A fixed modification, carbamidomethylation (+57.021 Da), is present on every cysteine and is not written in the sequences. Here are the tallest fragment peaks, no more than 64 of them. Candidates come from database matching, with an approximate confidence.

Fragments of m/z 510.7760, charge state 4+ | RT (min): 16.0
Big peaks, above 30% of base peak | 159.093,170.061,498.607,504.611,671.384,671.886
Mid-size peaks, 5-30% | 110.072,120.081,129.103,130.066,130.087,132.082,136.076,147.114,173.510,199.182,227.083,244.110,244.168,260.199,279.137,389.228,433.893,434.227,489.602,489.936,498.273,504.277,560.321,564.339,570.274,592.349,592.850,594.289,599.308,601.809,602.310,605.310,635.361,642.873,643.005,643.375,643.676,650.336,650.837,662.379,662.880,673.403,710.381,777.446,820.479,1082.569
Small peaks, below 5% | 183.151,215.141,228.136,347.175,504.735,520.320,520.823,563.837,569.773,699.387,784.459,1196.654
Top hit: LLEQHYAEHVGKPFFPK - 90%
Modified residues: none
Monoisotopic mass: 2039.0629 Da
Cleavages seen: 7 of 16
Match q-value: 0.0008
Protein match: Nucleoside diphosphate kinase (YNK1, P36010)
Protein's organism: Saccharomyces cerevisiae
Residues the ladder does not order: E3-H5, Y6-V10, G11-K12, P13-F15
Ion assignments:
* 110.072 = imm(H)
* 120.081 = imm(F)
* 129.103 = y1-H2O
* 130.087 = y1-NH3
* 136.076 = imm(Y)
* 147.114 = y1
* 199.182 = a2
* 244.168 = y2
* 601.809 = b10-H2O++
* 605.310 = y15+++
* 635.361 = y5
* 643.005 = y16+++
* 710.381 = y12++
* 820.479 = y7

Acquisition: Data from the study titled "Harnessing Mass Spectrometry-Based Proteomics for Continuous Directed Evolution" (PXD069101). The specimen is from Saccharomyces cerevisiae. Sample conditions: method: nano C18 LC, Orbitrap Fusion DDA, label-free. Proteolysis was carried out with trypsin. How were the ions fragmented? By HCD.